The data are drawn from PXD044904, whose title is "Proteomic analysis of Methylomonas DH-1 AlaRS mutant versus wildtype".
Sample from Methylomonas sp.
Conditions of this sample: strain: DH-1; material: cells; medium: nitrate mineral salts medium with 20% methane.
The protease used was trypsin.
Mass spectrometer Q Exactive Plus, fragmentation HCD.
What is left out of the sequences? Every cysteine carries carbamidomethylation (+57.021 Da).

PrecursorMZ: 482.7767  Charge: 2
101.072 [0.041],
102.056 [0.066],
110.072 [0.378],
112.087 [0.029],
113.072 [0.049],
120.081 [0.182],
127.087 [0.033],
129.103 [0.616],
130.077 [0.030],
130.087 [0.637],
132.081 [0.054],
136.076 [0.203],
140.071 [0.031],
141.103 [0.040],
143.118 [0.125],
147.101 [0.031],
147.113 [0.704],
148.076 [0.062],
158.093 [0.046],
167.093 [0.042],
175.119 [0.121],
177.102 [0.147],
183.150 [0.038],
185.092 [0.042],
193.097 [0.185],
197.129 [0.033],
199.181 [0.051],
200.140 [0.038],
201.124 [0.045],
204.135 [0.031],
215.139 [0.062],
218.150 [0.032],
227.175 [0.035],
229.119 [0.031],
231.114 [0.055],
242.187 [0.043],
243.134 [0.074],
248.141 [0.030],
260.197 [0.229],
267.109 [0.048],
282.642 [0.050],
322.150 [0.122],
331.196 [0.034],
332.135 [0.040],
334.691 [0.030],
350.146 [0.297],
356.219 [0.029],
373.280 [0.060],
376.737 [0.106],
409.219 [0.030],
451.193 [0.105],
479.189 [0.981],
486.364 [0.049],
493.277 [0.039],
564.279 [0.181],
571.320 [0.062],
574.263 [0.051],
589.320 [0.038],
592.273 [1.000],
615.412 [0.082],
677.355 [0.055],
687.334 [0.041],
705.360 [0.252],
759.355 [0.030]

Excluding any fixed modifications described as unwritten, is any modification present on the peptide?
Yes, namely cyclisation to pyroglutamate on the N-terminus.

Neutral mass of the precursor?
963.539 Da, obtained as 2 × (m/z − 1.00728).

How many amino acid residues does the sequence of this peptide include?
Its length is 8 residues.

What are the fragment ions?
  101.072 immonium Q
  102.056 immonium E
  110.072 immonium H
  129.103 y1-H2O
  130.087 y1-NH3
  147.113 y1
  185.092 a2
  199.181 LL-CO internal
  215.139 EL-CO internal
  227.175 LL internal
  242.187 y2-H2O
  243.134 EL internal
  260.197 y2
  267.109 HE internal
  322.150 a3
  332.135 b3-H2O
  350.146 b3
  356.219 ELL internal
  373.280 y3
  376.737 y6++
  451.193 a4
  479.189 b4
  486.364 y4
  493.277 HELL internal
  564.279 a5
  574.263 b5-H2O
  592.273 b5
  615.412 y5
  705.360 b6

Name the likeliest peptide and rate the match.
{"[-17.0265]-QTHELLLK": "99%"}

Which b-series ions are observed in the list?
b3, b4, b5 and b6.